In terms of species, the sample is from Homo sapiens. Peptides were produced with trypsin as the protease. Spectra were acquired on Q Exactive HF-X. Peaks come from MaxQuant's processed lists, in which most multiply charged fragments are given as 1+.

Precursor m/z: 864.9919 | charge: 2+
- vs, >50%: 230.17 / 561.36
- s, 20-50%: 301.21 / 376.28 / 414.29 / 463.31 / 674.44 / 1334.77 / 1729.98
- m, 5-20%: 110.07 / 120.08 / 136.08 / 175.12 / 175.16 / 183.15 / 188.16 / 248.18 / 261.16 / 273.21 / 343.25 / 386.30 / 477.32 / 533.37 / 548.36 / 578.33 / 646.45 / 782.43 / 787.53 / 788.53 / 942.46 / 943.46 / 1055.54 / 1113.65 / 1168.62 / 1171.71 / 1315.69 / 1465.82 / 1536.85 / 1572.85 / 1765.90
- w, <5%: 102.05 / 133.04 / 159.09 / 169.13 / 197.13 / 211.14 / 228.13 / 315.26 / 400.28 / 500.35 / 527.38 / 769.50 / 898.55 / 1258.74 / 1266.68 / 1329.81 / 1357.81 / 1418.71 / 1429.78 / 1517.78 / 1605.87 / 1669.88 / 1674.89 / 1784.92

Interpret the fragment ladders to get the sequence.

The neutral mass calculated from the precursor m/z 864.9919 and charge 2+ is 1727.969 Da.

y series, read from the C-terminus, beginning at water plus a proton (19.018):
y1 376.28: +357.26 = K(+229.16)
y2 463.31: +87.03 = S
y3 578.33: +115.02 = D
y5 782.43: +204.10 = a gap, perhaps F + G
y6 942.46: +160.03 = C(+57.02)
y7 1055.54: +113.08 = L/I
y8 1168.62: +113.08 = L/I
y9 1315.69: +147.07 = F
Mass difference, last y ion to MH+: 413.29 = a gap, perhaps A + L/I, after taking off the terminal +229.16

b ions, from the N-terminus, starting at a proton (1.007):
b1 301.21: +300.20 = A with the terminal +229.16
b2 414.29: +113.08 = L/I
b3 561.36: +147.07 = F
b4 674.44: +113.08 = L/I
b5 787.53: +113.09 = L/I
b 1266.68: +479.15 = a gap of unknown composition
Remainder from the last b ion to MH+ minus water: 444.29 = a gap, perhaps K(+229.16) + S

Combined: (tmt)-ALFLLC(cam)<gap 204.10>DSK(tmt). These steps give only the mass of each gap. Read L as L or I.

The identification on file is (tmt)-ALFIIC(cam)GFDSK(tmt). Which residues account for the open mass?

The gap of 204.10 is GF, calculated 204.090.
Total: 1727.969 Da calculated, 1727.969 Da from the precursor.

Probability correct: 99%
Annotated peaks:
120.08 immonium F
133.04 immonium C(cam)
230.17 whole tag
261.16 internal LF
273.21 a1
301.21 b1
376.28 y1
386.30 a2
414.29 b2
463.31 y2
533.37 a3
561.36 b3
578.33 y3
646.45 a4
674.44 b4
782.43 y5
787.53 b5
942.46 y6
1055.54 y7
1168.62 y8
1266.68 b9
1315.69 y9